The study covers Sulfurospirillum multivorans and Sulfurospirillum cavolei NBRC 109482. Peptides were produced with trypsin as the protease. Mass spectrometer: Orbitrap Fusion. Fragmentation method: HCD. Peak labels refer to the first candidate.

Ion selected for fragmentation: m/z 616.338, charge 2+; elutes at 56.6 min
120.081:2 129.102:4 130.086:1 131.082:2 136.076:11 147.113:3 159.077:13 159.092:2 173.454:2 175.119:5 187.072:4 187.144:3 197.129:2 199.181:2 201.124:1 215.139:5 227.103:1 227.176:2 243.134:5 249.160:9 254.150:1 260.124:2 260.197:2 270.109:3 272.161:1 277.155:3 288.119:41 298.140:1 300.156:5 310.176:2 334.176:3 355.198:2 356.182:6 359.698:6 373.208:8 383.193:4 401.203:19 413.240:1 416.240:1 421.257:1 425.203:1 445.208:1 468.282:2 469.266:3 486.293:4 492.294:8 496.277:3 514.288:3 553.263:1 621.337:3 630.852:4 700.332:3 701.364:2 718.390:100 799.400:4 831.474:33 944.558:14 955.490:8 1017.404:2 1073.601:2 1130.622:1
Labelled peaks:
* 175.119 = y1 +R
* 421.257 = y3 +FV
* 492.294 = y4 +A
* 621.337 = y5 +E
* 718.390 = y6 +P
* 359.698 = y6++
* 831.474 = y7 +L
* 416.240 = y7++
* 944.558 = y8 +I
* 1073.601 = y9 +E
* 1130.622 = y10 +G
* 159.077 = b2 +TG
* 288.119 = b3 +E
* 401.203 = b4 +I
* 514.288 = b5 +L
* 701.364 = y6-NH3
* 270.109 = b3-H2O
* 383.193 = b4-H2O
* 496.277 = b5-H2O
* 131.082 = a2
* 260.124 = a3
* 373.208 = a4
* 486.293 = a5
* 187.072 = int GE
* 199.181 = int IL-CO
* 215.139 = int EI-CO
* 227.103 = int PE
* 227.176 = int IL
* 243.134 = int EI
* 298.140 = int PEA
* 300.156 = int GEI
* 413.240 = int GEIL
* 445.208 = int PEAF
* 120.081 = imm F
Assignment: TGEILPEAFVR - 0.99
Mods: none
Elemental formula: C56H90N14O17
Calculated monoisotopic mass: 1230.6608 Da
Explained intensity: 79%
From protein: 6-hydroxymethylpterin diphosphokinase MptE-like domain-containing protein (SMUL_3193, A0AA86AQ57)
Position in protein: 680-690
Order taken from the database: F9-V10
Looks chimeric with: YLGVVFQDYK/2 at m/z 616.32, with y1 147.113, b2 277.155, y2 310.176, b3 334.176, y3 425.203, y4 553.263, y5 700.332, y6 799.400, y8 955.490